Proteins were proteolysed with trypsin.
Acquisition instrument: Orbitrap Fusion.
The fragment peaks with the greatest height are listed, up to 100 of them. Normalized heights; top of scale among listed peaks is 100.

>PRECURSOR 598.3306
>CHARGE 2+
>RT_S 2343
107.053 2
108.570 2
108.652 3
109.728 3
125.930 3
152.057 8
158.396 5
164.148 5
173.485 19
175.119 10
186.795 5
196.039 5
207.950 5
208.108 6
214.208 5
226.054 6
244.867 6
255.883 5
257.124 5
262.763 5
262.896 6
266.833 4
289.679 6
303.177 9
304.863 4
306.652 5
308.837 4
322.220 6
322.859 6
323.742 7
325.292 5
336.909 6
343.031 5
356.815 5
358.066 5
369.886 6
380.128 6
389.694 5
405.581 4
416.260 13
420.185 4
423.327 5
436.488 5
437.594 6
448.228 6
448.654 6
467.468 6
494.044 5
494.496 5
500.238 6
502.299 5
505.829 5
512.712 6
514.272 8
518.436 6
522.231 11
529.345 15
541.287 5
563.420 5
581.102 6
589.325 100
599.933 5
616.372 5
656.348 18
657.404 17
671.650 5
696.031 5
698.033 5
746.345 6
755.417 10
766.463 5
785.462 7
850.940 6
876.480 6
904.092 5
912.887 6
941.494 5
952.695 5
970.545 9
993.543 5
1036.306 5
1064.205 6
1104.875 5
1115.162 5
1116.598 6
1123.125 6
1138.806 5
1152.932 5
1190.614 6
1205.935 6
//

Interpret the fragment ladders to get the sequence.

Neutral precursor mass: 1194.647 Da, from m/z 598.3306 at charge 2+.

For the y series, read from the C-terminus and start from water plus a proton (19.018):
y1 175.119: +156.101 = R
y2 303.177: +128.058 = Q
y3 416.260: +113.083 = L/I
y4 529.345: +113.085 = L/I
y5 657.404: +128.059 = Q
y6 785.462: +128.058 = Q
y8 970.545: +185.083 = tentatively A + N, or G + Q, order unknown
MH+ exceeds the last y ion by 225.11, corresponding to tentatively P + Q, order unknown

Putting the steps together: [gap 225.11][gap 185.083]QQLLQR. This is not a full sequence. Each L may be isoleucine.

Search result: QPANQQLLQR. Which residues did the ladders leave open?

225.11: QP, 225.111 by calculation
185.083: AN, 185.080 by calculation
The whole peptide comes to 1194.647 Da, against 1194.647 measured.

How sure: 99%
Fragment annotation: y1 (175.119); b2-H2O (208.108); y2 (303.177); y3 (416.260); b5-NH3 (522.231); y4 (529.345); precursor-H2O²⁺ (589.325); y5 (657.404); y6 (785.462); y8 (970.545)